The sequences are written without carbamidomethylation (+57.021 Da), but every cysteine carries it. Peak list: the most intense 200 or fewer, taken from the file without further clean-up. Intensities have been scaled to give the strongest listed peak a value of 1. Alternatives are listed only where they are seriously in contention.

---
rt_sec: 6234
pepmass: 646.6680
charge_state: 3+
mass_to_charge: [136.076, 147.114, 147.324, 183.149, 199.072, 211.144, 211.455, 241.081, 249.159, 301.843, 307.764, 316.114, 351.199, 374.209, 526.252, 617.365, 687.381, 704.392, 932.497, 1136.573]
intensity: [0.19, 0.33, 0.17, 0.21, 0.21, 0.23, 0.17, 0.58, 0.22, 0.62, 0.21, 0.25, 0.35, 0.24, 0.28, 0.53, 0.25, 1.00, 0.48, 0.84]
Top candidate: [Acetyl]-SEGPLYLGFDLSTQQLK, strong
PTMs: acetylation on the N-terminus; Elemental formula: C88H136N20O29; Monoisotopic mass: 1936.9782 Da; Precursor error: +2.0 ppm; Matched intensity: 73%; Backbone bonds with an ion: 7 of 16; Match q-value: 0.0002; Organism: Sordaria macrospora; Observed mass: 1936.982 Da; Residues the ladder does not order: S1-G3, P4-L5, Y6-L7, G8-F9, D10-L11, T13-L16
Ions assigned: 136.08 -> Imm-Y; 147.11 -> y1; 183.15 -> internal PL-CO; 211.14 -> internal PL; 241.08 -> b2-H2O; 316.11 -> b3; 374.21 -> internal PLY; 526.25 -> b5; 617.37 -> y5; 687.38 -> y6-NH3; 704.39 -> y6; 932.50 -> y8; 1136.57 -> y10

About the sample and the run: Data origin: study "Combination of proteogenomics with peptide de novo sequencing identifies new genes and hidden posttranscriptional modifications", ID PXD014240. Species: Sordaria macrospora. Experimental condition: strain: R19027 (wild type); genotype: wild type; genome: PRJNA391581; material: mycelium; time: 7 days; medium: BMM liquid medium; method: trypsin digestion, pH 8. The proteins underwent trypsin digestion.